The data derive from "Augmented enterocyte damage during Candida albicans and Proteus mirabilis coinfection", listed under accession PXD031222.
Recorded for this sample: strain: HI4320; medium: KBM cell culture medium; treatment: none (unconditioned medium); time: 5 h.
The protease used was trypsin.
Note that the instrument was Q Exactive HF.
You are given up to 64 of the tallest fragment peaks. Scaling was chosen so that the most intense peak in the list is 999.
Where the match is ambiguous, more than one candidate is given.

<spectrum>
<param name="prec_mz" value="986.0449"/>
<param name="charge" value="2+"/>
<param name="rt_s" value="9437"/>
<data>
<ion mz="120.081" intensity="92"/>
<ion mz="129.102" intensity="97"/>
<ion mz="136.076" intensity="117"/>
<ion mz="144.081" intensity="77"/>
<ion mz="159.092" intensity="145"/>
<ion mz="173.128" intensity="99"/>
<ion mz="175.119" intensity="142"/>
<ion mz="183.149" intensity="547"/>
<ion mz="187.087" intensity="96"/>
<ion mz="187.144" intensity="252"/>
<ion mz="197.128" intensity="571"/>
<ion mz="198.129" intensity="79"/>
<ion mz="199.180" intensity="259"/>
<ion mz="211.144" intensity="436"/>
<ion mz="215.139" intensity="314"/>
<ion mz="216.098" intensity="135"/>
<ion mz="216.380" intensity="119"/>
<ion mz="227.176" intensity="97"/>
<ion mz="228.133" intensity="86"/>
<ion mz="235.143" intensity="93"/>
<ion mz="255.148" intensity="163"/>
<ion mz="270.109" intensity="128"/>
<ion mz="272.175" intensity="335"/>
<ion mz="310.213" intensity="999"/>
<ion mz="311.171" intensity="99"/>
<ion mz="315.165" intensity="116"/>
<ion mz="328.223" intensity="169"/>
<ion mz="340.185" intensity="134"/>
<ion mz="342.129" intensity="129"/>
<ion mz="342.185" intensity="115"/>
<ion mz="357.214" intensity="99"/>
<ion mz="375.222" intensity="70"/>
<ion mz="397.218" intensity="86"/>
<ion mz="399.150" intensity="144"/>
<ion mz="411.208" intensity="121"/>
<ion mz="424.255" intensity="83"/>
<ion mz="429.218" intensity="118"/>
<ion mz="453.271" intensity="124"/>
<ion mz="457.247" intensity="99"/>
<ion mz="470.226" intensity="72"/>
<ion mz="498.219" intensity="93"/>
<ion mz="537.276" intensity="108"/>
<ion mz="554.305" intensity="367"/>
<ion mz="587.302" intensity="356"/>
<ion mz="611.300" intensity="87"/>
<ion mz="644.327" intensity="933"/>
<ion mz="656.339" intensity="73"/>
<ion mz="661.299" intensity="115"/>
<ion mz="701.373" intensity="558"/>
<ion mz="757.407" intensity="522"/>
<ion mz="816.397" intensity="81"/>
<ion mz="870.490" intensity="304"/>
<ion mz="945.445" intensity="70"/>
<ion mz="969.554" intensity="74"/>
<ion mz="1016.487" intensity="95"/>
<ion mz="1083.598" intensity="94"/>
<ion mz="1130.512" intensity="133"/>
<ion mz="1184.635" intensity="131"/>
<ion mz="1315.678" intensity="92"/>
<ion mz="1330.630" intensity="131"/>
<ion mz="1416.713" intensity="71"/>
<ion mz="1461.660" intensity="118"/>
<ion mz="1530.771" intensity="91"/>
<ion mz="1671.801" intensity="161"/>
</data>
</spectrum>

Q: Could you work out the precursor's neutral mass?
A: 1970.075 Da, calculated as (m/z − 1.00728) × 2.

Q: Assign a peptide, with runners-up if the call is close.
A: ITLINTMTNVILGPDEVK (confidence 0.99)

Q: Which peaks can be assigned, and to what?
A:
129.102,y1-H2O
187.144,a2
197.128,b2-H2O
199.180,int LI-CO
215.139,b2
216.098,int NT
227.176,int LI
228.133,int IN
270.109,int GPD
310.213,b3-H2O
315.165,int TNV
328.223,b3
342.129,int PDE
357.214,y3-H2O
375.222,y3
399.150,int GPDE
587.302,y5
644.327,y6
757.407,y7
870.490,y8
969.554,y9
1083.598,y10
1184.635,y11
1315.678,y12
1416.713,y13
1530.771,y14

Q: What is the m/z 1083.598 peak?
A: You are looking at y10 at m/z 1083.598, which corresponds to the last 10 residues (NVILGPDEVK), charge 1+.

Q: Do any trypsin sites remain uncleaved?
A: The peptide contains none.

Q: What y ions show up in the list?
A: y3, y5, y6, y7, y8, y9, y10, y11, y12, y13 and y14.